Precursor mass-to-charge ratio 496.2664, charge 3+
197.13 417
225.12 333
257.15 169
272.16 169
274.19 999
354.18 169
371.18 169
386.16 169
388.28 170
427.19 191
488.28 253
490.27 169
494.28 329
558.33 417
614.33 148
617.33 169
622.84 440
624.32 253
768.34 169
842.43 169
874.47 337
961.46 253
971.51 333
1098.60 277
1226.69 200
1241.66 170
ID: ELEQLRTEVDVR - firm
Mods: none
Calculated mass: 1485.7787 Da
Share of listed intensity explained: 47%
Bond coverage: 6 of 11
Protein's organism: Mus musculus
Observed mass: 1485.777 Da
Annotation: b2-H2O at 225.12; y2 at 274.19; y4 at 488.28; y8^2 at 494.28; y10-NH3^2 at 614.33; y5 at 617.33; y10^2 at 622.84; y7 at 874.47; y9-NH3 at 1098.60

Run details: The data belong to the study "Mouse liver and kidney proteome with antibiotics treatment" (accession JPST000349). The biological source of the sample is Mus musculus. Recorded for this sample: material: kidney. The digestion used trypsin. The instrument was TripleTOF 5600.